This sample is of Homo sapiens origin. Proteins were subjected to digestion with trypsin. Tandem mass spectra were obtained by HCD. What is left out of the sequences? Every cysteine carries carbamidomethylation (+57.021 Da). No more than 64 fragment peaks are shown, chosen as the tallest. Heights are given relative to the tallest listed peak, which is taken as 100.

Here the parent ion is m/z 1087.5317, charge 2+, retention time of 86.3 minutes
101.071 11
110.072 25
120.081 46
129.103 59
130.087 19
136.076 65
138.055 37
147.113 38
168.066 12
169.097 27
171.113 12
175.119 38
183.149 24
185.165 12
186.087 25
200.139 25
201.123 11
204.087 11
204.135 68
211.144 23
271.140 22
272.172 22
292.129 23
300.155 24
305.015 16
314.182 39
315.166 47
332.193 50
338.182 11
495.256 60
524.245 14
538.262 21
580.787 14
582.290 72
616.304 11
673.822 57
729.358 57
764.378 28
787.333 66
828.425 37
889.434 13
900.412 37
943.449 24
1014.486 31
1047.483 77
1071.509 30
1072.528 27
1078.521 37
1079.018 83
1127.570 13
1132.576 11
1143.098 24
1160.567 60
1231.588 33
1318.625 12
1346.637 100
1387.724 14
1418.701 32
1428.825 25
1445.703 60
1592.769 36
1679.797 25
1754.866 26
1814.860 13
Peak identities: 147.113 y1+ +K, 204.135 y2+ +G, 332.193 y3+ +Q, 495.256 y4+ +Y, 582.290 y5+ +S, 729.358 y6+ +F, 828.425 y7+ +V, 943.449 y8+ +D, 1014.486 y9+ +A, 1127.570 y10+ +L, 1387.724 y12+ +LF, 787.333 b7+, 900.412 b8+ +L, 1047.483 b9+ +F, 524.245 b9++, 1160.567 b10+ +L, 580.787 b10++, 616.304 b11++ +A, 1346.637 b12+ +D, 673.822 b12++, 1445.703 b13+ +V, 1592.769 b14+ +F, 1679.797 b15+ +S, 129.103 y1-H2O+, 130.087 y1-NH3+, 314.182 y3-H2O+, 315.166 y3-NH3+, 1814.860 y16-NH3+, 1132.576 a10+, 1078.521 precursor-H2O++, 1079.018 precursor-NH3++, 186.087 internal QG, 292.129 internal YQ, 300.155 internal LAD, 101.071 Q immonium, 120.081 F immonium, 136.076 Y immonium
Peptide candidates:
1) RGETNNDLFLADVFSYQGK: 0.99
Modified residues: none
Theoretical neutral mass: 2173.0440 Da
Mass error: +2.2 ppm
Intensity explained: 72%
Bonds covered: 12 of 18
Source protein: Intraflagellar transport protein 122 homolog (IFT122, Q9HBG6)
Protein positions: 687-705
Observed mass: 2173.049 Da